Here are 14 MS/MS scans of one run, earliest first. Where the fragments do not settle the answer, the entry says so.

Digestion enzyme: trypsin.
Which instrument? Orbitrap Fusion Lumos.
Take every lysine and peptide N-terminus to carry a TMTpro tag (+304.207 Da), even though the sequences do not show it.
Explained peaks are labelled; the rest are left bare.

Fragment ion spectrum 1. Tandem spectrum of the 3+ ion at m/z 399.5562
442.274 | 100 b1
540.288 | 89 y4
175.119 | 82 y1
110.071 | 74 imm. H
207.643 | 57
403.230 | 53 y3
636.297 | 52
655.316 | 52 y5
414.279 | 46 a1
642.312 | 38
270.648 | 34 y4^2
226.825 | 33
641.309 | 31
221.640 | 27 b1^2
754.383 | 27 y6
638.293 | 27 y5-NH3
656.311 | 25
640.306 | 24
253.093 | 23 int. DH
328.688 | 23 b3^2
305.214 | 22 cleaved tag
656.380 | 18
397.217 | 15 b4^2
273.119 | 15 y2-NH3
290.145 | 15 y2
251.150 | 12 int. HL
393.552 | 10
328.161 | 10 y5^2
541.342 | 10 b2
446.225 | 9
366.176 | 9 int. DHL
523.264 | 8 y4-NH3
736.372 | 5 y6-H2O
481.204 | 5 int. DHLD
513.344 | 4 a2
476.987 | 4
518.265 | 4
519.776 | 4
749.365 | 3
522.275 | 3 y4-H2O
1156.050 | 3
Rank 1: HVDHLDR isolated at M+1
Estimated probability: 0.99
Other contenders: none

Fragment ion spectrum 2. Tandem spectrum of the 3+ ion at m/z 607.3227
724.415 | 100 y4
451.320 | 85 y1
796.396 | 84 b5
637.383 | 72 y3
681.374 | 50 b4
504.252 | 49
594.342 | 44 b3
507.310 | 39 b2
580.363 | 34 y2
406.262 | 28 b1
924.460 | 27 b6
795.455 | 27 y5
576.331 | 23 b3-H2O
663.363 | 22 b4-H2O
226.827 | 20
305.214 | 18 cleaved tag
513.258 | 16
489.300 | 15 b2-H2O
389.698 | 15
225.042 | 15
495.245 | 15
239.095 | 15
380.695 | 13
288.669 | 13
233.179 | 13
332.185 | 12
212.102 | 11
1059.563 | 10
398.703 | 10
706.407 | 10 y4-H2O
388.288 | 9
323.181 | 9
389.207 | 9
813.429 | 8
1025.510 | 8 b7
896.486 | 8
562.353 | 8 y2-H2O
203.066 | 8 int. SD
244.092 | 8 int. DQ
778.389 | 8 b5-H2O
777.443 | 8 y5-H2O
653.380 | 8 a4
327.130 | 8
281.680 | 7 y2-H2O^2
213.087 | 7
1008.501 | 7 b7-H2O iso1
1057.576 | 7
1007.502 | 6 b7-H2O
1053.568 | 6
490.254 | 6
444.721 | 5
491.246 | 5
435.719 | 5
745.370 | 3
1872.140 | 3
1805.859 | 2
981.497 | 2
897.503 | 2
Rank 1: TTSSDQTASGEK
Estimated probability: 0.99
Other contenders: none

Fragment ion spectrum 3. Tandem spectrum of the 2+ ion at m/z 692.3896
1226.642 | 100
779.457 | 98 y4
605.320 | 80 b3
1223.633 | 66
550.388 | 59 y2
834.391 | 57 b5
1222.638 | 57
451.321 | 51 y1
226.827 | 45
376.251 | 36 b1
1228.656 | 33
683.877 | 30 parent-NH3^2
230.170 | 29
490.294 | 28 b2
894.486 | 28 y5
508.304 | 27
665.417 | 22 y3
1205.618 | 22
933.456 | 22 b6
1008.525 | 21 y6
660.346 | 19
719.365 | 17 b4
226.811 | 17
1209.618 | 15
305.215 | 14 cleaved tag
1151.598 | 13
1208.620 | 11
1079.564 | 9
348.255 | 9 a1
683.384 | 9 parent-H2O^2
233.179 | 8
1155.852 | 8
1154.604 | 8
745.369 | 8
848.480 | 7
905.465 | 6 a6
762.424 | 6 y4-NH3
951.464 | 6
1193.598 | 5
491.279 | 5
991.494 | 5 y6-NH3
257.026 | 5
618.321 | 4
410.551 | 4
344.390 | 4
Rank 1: ANN(+0.98)NDVK
Estimated probability: 0.99
Other contenders: none

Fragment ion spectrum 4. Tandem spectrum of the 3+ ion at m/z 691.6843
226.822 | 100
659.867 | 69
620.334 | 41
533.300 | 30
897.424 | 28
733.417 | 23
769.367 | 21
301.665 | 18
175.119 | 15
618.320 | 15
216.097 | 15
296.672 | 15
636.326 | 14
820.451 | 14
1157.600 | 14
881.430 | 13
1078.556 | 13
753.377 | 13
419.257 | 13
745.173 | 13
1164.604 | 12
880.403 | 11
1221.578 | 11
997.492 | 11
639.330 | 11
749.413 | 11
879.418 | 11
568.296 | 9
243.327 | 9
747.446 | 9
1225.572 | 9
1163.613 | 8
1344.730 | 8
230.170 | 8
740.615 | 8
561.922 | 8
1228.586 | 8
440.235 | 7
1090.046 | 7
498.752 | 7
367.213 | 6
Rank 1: no reliable match

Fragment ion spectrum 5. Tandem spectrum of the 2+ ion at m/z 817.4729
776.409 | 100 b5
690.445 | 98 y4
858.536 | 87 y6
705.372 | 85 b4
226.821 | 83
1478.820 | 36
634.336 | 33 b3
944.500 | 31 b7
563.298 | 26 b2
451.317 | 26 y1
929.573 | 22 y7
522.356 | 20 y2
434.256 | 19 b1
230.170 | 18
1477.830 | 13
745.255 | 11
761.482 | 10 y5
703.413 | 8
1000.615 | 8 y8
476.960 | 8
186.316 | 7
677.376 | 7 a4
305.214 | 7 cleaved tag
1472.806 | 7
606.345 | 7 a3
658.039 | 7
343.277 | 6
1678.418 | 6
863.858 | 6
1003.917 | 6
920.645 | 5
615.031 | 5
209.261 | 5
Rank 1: Q(+0.98)EAAAPAPAAK
Estimated probability: 0.99
Other contenders: none

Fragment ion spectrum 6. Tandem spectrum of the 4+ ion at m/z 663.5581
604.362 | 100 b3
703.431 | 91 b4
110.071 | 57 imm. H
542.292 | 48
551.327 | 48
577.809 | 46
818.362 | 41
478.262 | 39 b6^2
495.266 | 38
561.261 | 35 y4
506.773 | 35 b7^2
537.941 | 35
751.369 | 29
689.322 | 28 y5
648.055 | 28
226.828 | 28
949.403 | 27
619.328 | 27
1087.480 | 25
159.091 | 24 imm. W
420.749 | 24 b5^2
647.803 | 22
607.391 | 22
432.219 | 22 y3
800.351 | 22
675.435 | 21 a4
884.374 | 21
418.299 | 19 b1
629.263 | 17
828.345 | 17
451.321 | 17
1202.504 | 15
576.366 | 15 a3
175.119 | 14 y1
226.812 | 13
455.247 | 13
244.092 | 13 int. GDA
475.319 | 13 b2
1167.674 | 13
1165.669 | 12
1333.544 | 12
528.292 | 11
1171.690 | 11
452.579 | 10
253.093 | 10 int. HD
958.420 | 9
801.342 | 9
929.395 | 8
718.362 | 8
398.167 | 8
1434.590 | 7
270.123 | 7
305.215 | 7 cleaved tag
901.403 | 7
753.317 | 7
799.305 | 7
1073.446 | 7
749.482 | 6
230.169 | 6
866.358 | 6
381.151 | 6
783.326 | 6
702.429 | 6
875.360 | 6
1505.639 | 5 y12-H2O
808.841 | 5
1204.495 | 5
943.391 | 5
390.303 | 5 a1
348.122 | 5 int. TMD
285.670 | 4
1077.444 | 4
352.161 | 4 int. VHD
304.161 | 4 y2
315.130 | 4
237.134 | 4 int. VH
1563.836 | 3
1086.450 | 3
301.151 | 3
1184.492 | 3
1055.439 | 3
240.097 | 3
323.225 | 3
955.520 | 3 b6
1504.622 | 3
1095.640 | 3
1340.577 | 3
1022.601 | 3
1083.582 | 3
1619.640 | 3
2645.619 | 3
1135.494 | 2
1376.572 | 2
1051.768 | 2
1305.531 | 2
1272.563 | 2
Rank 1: IGEVHDGDATMDWMVQEQER isolated at M+1
Estimated probability: 0.95
Other contenders: none

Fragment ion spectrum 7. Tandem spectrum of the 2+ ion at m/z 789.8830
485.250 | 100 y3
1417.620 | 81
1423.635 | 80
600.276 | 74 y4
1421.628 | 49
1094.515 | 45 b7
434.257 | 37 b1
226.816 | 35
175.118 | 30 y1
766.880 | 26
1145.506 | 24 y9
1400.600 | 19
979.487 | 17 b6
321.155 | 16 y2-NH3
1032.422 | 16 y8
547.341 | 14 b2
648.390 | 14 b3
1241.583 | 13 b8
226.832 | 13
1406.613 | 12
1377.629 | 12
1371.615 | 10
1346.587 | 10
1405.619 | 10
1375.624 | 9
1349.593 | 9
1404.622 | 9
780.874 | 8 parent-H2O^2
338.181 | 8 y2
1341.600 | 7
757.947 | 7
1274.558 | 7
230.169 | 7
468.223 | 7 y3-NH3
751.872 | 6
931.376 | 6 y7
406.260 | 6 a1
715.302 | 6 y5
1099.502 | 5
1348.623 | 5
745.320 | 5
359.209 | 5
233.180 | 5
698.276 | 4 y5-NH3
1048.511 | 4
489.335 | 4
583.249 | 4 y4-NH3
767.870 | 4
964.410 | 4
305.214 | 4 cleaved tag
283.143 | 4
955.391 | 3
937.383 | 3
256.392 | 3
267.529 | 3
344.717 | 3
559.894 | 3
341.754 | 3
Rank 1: EITS(+27.99)TDDFYR
Estimated probability: 0.55
Other contenders: EITST(+27.99)DDFYR [0.30]

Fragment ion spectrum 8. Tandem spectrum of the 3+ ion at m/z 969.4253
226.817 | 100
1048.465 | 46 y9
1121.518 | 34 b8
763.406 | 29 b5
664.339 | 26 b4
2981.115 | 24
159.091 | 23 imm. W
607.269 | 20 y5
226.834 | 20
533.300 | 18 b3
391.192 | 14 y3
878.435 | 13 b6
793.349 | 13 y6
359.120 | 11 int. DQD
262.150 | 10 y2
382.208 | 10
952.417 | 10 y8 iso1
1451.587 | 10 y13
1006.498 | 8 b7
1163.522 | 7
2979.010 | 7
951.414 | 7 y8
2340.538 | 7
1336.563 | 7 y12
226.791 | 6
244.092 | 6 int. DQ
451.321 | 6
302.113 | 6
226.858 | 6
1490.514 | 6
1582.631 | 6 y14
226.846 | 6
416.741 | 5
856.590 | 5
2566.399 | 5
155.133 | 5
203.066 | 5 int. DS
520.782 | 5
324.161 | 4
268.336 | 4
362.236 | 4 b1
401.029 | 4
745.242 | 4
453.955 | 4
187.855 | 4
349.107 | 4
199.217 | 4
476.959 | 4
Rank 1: GGNMVDQDW(+15.99)MDSSNPGTWTDESR isolated at M+1
Estimated probability: 0.60
Other contenders: GGNMVDQDWM(+15.99)DSSNPGTWTDESR isolated at M+1 [0.25]

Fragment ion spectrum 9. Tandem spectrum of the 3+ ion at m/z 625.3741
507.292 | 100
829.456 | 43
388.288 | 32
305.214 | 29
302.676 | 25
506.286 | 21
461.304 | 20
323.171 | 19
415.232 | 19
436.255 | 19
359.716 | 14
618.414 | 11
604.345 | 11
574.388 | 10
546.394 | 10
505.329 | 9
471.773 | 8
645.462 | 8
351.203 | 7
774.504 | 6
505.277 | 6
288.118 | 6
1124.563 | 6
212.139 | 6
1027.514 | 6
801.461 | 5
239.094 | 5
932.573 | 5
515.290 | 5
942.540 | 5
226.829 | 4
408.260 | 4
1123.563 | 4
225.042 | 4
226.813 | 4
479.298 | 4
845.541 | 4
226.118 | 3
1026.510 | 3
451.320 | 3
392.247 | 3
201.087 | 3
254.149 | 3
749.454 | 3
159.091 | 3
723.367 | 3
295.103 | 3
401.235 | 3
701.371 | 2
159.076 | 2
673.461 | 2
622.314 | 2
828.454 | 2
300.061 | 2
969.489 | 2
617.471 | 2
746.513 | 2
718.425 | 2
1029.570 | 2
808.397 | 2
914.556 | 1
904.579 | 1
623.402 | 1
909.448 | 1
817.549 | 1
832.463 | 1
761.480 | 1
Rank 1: unidentified

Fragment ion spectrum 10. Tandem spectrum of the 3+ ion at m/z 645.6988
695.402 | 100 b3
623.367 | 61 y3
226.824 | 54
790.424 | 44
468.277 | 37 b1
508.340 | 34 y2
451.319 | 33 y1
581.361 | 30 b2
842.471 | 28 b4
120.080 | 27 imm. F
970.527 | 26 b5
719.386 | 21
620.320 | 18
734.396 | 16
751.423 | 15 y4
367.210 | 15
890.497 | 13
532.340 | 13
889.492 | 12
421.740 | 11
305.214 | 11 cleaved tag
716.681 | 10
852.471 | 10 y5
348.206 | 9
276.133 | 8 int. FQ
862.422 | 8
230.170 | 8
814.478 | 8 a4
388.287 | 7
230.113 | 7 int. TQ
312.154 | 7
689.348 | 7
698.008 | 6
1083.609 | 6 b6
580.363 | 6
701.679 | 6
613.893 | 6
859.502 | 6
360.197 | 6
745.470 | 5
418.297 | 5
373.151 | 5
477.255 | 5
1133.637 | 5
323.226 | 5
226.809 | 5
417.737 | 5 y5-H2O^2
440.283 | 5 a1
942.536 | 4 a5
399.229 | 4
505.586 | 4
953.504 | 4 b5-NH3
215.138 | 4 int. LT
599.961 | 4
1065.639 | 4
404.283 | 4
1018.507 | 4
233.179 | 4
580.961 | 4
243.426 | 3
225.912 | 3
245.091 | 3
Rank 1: YLNFQLTQN(+0.98)GK
Estimated probability: 0.99
Other contenders: none

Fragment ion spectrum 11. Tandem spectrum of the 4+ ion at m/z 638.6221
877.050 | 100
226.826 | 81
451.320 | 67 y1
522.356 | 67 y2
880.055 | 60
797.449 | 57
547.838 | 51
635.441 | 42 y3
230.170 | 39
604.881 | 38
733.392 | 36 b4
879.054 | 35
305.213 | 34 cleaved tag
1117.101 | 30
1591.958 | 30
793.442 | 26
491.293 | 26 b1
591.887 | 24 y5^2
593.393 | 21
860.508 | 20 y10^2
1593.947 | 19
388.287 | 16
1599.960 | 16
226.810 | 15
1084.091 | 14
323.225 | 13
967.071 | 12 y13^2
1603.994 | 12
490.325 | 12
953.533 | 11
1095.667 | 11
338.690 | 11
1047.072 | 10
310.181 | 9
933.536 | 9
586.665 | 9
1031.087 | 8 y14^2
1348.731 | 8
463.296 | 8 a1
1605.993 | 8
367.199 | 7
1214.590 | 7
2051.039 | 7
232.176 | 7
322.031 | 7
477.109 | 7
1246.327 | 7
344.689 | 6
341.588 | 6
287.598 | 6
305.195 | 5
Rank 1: WQGGVSLSLDKDIAK and a sodium ion in place of a proton (+21.982 Da), position not fixed by the fragments
Estimated probability: 0.90
Other contenders: none

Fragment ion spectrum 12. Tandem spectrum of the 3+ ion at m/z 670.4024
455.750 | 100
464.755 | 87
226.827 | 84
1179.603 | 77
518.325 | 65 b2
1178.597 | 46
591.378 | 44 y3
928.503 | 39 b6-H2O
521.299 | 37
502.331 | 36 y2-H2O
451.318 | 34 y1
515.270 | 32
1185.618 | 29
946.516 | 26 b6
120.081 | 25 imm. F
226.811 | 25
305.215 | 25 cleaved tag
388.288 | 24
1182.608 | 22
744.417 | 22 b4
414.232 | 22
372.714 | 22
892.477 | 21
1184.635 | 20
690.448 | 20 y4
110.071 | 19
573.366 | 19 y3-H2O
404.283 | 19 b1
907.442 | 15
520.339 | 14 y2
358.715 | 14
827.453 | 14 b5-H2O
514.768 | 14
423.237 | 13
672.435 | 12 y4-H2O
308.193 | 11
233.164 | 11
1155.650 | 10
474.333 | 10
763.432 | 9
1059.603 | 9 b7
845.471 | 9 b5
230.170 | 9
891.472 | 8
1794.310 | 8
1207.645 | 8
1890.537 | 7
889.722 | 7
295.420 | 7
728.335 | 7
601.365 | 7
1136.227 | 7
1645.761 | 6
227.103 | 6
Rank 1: VNPETTLFLVAS(-18.01)K
Estimated probability: 0.90
Other contenders: none

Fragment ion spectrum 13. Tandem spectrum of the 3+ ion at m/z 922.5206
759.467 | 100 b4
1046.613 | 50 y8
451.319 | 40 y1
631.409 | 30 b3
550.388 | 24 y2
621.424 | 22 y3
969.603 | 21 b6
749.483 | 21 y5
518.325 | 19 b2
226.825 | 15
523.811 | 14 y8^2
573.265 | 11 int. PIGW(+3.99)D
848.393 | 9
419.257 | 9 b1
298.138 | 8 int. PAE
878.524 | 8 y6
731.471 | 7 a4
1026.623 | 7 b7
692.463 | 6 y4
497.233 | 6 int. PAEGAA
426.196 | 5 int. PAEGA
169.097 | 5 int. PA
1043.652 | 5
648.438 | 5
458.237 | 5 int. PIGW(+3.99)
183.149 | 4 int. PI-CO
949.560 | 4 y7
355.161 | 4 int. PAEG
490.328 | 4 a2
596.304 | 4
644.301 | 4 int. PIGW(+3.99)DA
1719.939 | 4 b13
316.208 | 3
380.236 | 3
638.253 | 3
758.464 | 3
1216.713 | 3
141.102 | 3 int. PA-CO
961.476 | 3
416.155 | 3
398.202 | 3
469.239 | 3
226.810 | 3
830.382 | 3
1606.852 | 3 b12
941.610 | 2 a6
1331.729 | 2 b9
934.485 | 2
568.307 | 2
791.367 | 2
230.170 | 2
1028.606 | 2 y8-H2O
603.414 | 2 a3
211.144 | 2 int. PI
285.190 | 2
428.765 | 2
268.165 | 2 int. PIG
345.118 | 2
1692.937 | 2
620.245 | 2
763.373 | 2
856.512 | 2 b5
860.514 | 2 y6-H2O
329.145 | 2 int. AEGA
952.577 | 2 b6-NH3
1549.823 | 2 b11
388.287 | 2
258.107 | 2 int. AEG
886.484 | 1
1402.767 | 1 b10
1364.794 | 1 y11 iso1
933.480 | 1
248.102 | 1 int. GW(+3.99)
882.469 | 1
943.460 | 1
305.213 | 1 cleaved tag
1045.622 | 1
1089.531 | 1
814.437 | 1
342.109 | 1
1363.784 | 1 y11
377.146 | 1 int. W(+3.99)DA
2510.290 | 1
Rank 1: NVLQPIGW(+3.99)DAFGLPAEGAAVK
Estimated probability: 0.90
Other contenders: none

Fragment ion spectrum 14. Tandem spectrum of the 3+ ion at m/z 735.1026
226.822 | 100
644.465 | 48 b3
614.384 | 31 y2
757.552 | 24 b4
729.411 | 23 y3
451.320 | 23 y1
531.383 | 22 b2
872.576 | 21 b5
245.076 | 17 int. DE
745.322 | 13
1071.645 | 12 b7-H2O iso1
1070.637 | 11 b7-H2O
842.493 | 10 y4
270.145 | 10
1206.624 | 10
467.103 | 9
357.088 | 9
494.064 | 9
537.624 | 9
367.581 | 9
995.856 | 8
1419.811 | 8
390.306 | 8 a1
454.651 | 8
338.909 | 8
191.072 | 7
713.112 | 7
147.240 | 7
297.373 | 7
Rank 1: LLLLDESLSALDYK isolated at M+2
Estimated probability: 0.99
Other contenders: none